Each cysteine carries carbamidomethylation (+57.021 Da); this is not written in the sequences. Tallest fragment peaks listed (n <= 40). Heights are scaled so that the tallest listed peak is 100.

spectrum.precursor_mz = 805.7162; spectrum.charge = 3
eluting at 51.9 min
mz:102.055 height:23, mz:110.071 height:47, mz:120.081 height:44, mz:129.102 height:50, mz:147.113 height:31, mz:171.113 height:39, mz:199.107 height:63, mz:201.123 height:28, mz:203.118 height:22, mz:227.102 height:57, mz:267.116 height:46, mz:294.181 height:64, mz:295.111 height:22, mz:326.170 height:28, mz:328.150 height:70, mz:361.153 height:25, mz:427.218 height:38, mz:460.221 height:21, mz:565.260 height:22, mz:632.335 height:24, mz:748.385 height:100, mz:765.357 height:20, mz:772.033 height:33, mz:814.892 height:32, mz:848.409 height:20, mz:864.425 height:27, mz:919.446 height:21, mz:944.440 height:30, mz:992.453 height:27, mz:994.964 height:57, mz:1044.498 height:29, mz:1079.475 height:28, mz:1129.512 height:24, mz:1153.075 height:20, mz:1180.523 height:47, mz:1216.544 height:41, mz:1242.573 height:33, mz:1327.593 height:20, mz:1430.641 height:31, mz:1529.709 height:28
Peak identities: 147.113 = y1+ +K | 294.181 = y2+ +F | 326.170 = y5++ +EVQ(+0.98) | 748.385 = y6+ +P | 992.453 = y8+ +ED | 1129.512 = y9+ +H | 565.260 = y9++ | 1216.544 = y10+ +S | 1430.641 = y12+ +DV | 1529.709 = y13+ +V | 765.357 = y13++ | 814.892 = y14++ +V | 864.425 = y15++ +V | 944.440 = y16++ +C | 994.964 = y17++ +T | 1044.498 = y18++ +V | 772.033 = y20+++ +PE | 199.107 = b2+ +TP | 328.150 = b3+ +E | 427.218 = b4+ +V | 129.102 = y1-H2O+ | 171.113 = a2+ | 201.123 = internal-VT | 227.102 = internal-PE | 361.153 = internal-VTC | 460.221 = internal-VTCV | 102.055 = imm E | 110.071 = imm H | 120.081 = imm F
Potential peptides:
#1 TPEVTCVVVDVSHEDPEVQ(+0.98)FK | 0.95
Mods: deamidation on Q19 | Elemental formula: C105H163N25O38S | Precursor mass error: -1.8 ppm | Share of listed intensity explained: 79% | Backbone bonds with an ion: 16 of 20 | Measured neutral mass: 2414.127 Da

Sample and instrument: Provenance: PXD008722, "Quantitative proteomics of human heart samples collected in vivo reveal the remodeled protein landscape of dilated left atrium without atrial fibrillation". Origin (species): Homo sapiens. Deep label-free proteomics of cardiac biopsies taken during mitral valve surgery from patients with mitral valve regurgitation and dilated left atrium but no atrial fibrillation, comparing right atrium, left atrium and left ventricle. These runs cover only right atrial biopsies from three individuals, each pre-fractionated into 12 high-pH fractions. For digestion, trypsin was used. Instrument = Q Exactive; fragmentation = HCD.